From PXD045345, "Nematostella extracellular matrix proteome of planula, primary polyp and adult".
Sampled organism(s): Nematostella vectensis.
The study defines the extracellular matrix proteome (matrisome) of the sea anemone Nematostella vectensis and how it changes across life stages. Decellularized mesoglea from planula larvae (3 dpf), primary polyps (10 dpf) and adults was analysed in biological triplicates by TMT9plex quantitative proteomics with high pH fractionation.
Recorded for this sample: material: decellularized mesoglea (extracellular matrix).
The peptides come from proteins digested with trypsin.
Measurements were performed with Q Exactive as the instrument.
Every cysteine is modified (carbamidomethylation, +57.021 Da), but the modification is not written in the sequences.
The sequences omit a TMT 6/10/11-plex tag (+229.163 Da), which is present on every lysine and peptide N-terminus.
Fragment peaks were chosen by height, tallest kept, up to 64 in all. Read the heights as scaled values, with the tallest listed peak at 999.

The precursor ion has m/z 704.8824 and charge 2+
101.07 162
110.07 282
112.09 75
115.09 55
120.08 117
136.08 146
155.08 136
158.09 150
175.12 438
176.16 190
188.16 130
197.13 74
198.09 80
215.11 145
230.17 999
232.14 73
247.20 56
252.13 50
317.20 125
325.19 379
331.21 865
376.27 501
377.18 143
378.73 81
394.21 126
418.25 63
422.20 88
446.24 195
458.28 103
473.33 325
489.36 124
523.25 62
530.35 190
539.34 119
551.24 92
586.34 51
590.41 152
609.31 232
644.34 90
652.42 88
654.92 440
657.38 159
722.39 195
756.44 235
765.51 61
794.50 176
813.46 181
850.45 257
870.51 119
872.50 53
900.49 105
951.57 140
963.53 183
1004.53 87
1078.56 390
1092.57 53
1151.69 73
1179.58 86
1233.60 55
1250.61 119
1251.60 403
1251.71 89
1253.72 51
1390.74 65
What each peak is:
  101.07 imm Q
  112.09 imm R-NH3
  136.08 imm Y
  158.09 y1-NH3
  175.12 y1
  215.11 y2-NH3
  230.17 tag ion
  232.14 y2
  317.20 b1
  418.25 a2
  446.24 b2
  609.31 b3
  722.39 b4
  850.45 b5
  963.53 y8
  1092.57 y9
Top candidate: SEYLQVDLGR - secure, 99%
Mods: only the fixed ones; Theoretical neutral mass: 1407.7561 Da; Error: -4.1 ppm; Matched intensity: 31%; Bonds covered: 7 of 9; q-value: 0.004; From protein: F5/8 type C domain-containing protein (NEMVEDRAFT_v1g140069, A7T087); Precursor neutral mass: 1407.750 Da; Cleavage: one end was not made by the enzyme; Residues the ladder does not order: V6-L8